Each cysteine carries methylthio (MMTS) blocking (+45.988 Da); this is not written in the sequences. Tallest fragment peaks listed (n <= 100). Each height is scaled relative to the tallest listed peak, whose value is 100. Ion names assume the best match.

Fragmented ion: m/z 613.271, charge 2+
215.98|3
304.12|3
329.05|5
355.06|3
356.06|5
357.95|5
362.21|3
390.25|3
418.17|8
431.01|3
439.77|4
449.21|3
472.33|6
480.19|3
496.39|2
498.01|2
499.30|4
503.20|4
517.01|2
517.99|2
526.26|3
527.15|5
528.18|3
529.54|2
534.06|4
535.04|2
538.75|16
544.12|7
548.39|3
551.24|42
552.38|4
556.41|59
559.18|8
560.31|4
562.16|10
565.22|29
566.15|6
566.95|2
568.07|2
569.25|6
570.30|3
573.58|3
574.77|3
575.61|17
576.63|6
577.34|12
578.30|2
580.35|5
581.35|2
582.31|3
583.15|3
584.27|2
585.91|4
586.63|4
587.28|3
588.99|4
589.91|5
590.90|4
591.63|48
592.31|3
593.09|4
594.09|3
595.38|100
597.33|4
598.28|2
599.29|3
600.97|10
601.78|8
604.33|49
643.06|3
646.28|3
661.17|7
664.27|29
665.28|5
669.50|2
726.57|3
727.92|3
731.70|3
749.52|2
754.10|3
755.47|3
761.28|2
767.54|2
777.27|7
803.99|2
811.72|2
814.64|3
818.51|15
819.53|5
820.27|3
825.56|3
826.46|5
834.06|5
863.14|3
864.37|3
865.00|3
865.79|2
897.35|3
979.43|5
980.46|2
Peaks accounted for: 304.12 y2, 418.17 y3, 565.22 y4, 664.27 y5, 864.37 y7, 979.43 y8, 538.75 y9^2, 562.16 b5, 661.17 b6, 646.28 y5-18, 431.01 b4-18, 544.12 b5-18, 604.33 precursor-18^2, 566.15 y4 iso1, 665.28 y5 iso1, 980.46 y8 iso1
Peptide matches:
  CPDSLVFNER: 0.99
Modifications: only the fixed ones; Chemical formula: C51H80N14O17S2; Monoisotopic mass: 1224.5267 Da; Intensity explained: 25%; Taxon: Caenorhabditis elegans; Precursor neutral mass: 1224.527 Da

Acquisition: The study covers Caenorhabditis elegans and Homo sapiens. Anti-HA co-immunoprecipitation proteomics to find interaction partners of the membrane fluidity regulators AdipoR2 (HA-tagged, stably expressed in HEK293 cells, with or without palmitic acid) and its C. elegans homolog PAQR-2 (endogenously HA-tagged). Tagged samples were compared with untagged controls in two independent rounds per organism. Sample details: material: whole worms; genotype: HA::PAQR-2 (endogenous tag); extract: anti-HA immunoprecipitate; method: Orbitrap Fusion, CID ion trap. Proteins were proteolysed with trypsin. How were the ions fragmented? By CID. Fragment tolerance: 0.5 m/z.